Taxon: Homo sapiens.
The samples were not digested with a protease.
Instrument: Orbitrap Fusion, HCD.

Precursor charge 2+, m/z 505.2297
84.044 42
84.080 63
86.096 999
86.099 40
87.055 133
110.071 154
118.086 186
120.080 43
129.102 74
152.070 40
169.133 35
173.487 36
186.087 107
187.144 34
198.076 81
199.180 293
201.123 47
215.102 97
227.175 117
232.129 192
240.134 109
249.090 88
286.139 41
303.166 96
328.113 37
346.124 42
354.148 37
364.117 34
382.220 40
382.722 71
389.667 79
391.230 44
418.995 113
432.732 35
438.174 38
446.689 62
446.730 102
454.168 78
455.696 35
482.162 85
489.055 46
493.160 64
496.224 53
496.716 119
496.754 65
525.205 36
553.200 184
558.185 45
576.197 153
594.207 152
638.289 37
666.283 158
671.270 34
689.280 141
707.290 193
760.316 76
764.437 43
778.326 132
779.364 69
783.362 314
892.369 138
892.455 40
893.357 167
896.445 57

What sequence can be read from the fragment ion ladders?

Precursor m/z 505.2297, charge 2+, neutral mass 1008.445 Da.

y ions, from the C-terminus, starting at water plus a proton (19.018):
y1 118.086: +99.068 = V
y2 232.129: +114.043 = N
y3 303.166: +71.037 = A
Last y ion to whole peptide (MH+): 706.29 = a gap of unknown composition

b series, read from the N-terminus, beginning at a proton (1.007):
b2 249.090: +248.083 = a gap that fits M(+15.99) + T (order open)
b3 364.117: +115.027 = D
b4 493.160: +129.043 = E
b5 594.207: +101.047 = T
b6 707.290: +113.083 = L/I
b7 778.326: +71.036 = A
b8 892.369: +114.043 = N
(MH+ - H2O) less the final b ion: 99.07 = V

So far the sequence reads [248.083 Da]DETLANV, with masses in place of the unread parts. Read L as L or I.

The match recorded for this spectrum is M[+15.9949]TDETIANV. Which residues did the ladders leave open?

Gap 248.083 -> M[+15.9949]T (248.083)
Calculated mass 1008.443 Da; observed 1008.445 Da.

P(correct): 0.99
Fragment ions:
- imm L/I, 86.096
- b6, 707.290
- y2, 232.129
- y1, 118.086
- b5-18, 576.197
- b5, 594.207
- b6-18, 689.280
- b8, 892.369
- imm N, 87.055
- b7, 778.326
- precursor-17(2+), 496.716
- internal AN, 186.087
- y2-17, 215.102
- y3, 303.166
- b2, 249.090
- b7-18, 760.316
- b4, 493.160
- precursor-18(2+), 496.224
- imm E-18, 84.044
- internal TDE, 346.124
- y3-17, 286.139
- internal TDE-18, 328.113
- b3, 364.117
Another precursor seems to contribute: IIDDNHAIV (2+), giving b2 227.175, b7 779.364, y7 783.362, b8 892.455, y8 896.445